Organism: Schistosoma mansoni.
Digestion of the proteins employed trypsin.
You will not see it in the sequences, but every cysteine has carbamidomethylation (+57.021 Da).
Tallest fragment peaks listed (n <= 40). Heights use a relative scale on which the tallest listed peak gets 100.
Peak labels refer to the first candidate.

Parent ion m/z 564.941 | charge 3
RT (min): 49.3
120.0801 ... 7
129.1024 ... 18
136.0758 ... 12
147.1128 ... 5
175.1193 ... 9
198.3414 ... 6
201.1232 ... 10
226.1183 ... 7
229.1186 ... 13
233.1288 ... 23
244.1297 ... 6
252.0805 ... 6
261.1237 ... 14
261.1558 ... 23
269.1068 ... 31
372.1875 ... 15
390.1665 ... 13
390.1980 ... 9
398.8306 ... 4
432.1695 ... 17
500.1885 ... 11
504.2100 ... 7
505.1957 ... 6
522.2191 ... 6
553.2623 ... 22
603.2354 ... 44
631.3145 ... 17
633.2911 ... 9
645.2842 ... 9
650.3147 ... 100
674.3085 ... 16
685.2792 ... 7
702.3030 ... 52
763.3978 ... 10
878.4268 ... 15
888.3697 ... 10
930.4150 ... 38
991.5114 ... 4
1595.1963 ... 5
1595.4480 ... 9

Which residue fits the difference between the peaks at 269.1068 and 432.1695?
The observed gap, 163.0627, agrees with the residue mass of tyrosine (Y), 163.0633.

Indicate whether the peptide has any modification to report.
No, there is none to report.

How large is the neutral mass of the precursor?
It comes to 1691.801 Da, via (m/z − 1.00728) × 3.

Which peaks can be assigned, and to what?
129.10 y1-H2O | 136.08 imm(Y) | 147.11 y1 | 201.12 internal-LD-CO | 229.12 internal-LD | 233.13 internal-PY-CO | 244.13 y2-NH3 | 261.12 internal-PY | 261.16 y2 | 269.11 b2 | 372.19 y3-H2O | 390.17 internal-PYE | 390.20 y3 | 432.17 b3 | 504.21 internal-PYEN | 553.26 y4 | 603.24 b5 | 633.29 y5-NH3 | 650.31 y5 | 674.31 a6 | 685.28 b6-NH3 | 702.30 b6 | 763.40 y6 | 878.43 y7 | 930.42 b8 | 991.51 y8

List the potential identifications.
  MHYNGVLDLPYENK (firm)

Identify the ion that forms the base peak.
m/z 650.3147: y5, the last 5 residues (PYENK), charge 1+.